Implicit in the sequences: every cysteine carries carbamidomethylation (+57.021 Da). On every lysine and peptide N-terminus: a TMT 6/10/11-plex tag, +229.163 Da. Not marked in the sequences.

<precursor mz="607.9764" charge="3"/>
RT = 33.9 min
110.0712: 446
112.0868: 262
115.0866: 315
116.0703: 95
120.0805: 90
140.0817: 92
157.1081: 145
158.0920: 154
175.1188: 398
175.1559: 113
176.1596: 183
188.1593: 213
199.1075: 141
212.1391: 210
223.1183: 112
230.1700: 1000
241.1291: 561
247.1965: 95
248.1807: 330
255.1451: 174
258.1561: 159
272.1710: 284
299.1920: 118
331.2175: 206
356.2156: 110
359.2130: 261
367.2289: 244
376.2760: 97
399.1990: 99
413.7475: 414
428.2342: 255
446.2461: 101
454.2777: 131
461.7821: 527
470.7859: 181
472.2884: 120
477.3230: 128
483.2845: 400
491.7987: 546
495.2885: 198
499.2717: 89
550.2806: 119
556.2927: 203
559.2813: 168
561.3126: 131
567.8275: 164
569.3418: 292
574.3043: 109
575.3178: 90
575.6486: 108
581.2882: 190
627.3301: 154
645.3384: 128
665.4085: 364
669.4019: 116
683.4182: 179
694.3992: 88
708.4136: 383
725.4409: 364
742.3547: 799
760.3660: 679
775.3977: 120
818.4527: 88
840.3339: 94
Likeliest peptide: ES(ph)AGADTRPTVRPR
Posterior probability: 70%
Close rivals: ESAGADT(ph)RPTVRPR, 30%
Too few site-determining ions to place the modification firmly.
Measured neutral mass: 1820.907 Da
Marked peaks for the leading candidate:
ion	m/z
immonium R-NH3	112.0868
y1-H2O	157.1081
y1-NH3	158.0920
y1	175.1188
intact tag	230.1700
y2-NH3	255.1451
y2	272.1710
a1	331.2175
b1	359.2130
b2-H3PO4	428.2342
RPTV internal	454.2777
y8-NH3++	483.2845
y8++	491.7987
b3-H3PO4	499.2717
b4-H3PO4	556.2927
precursor-H3PO4+++	575.3178
precursor-H3PO4+++ 13C	575.6486
b5-H3PO4	627.3301
y6-NH3	708.4136
y6	725.4409
b6-H3PO4	742.3547
b6	840.3339

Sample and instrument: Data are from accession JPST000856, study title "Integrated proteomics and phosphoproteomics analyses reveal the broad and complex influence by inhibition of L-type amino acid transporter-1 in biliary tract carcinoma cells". The sample under study is from Homo sapiens. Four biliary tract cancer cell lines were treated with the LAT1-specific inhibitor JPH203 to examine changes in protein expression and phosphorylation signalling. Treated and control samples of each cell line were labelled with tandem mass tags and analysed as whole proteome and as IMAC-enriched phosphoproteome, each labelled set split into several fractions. Experimental condition: strain: KKU-213; material: biliary tract cancer cells; extract: IMAC phosphopeptide enrichment. Peptides were produced with trypsin as the protease. Mass spectrometer used: Q Exactive.